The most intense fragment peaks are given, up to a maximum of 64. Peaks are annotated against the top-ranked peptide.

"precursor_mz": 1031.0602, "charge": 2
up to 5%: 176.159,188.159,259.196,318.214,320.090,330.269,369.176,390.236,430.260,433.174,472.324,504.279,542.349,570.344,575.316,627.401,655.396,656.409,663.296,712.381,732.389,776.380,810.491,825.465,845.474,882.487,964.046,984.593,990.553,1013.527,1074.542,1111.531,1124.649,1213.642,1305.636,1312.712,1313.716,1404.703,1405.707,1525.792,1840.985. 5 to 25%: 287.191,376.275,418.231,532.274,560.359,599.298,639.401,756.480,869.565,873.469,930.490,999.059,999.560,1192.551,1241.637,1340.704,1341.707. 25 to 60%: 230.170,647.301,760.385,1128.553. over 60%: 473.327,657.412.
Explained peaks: y1 +K(tmt) (376.275) | y2 +P (473.327) | y3 +S (560.359) | y4 +P (657.412) | y5 +V (756.480) | y6 +L (869.565) | y7 +D (984.593) | b1 +(tmt)-G (287.191) | b2 +M (418.231) | b3 +N (532.274) | b4 +D (647.301) | b5 +L (760.385) | b6 +L (873.469) | b7 +G (930.490) | b9 +M(ox)D (1192.551) | b10 +L (1305.636) | b11 +V (1404.703) | y3-H2O (542.349) | y4-H2O (639.401) | y9-CH4SO (1124.649) | b8-CH4SO (1013.527) | b9-CH4SO (1128.553) | b10-CH4SO (1241.637) | b11-CH4SO (1340.704) | a1 (259.196) | a2 (390.236) | a3 (504.279) | a5 (732.389) | a6 (845.474) | precursor-CH4SO^2+ (999.059) | int GM(ox)D (320.090) | int LGM(ox)D (433.174) | intact tag (230.170) | precursor-CH4SO^2+ isotope (999.560) | b11-CH4SO isotope (1341.707) | b11 isotope (1405.707)
Ranking:
1. (tmt)-GMNDLLGM(ox)DLVPSPK(tmt) | 99%
Elemental formula: C84[13C]8H155N19[15N]2O27S2
Monoisotopic mass: 2060.1052 Da
Bonds covered: 14 of 14
Source protein: Cytochrome c oxidase subunit 5A, mitochondrial (COX5A, Q94514)
Taxon: Drosophila melanogaster
Measured neutral mass: 2060.106 Da

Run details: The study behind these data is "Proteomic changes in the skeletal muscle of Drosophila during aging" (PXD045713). The sample material stems from Drosophila melanogaster. Sample details: run type: fraction series; strain: w1118; material: thorax (skeletal muscle), male; mixed conditions: age 1 week and 8 weeks; fraction: 1. Peptides were generated by digestion with trypsin. Instrument: Orbitrap Fusion (fragmentation by HCD).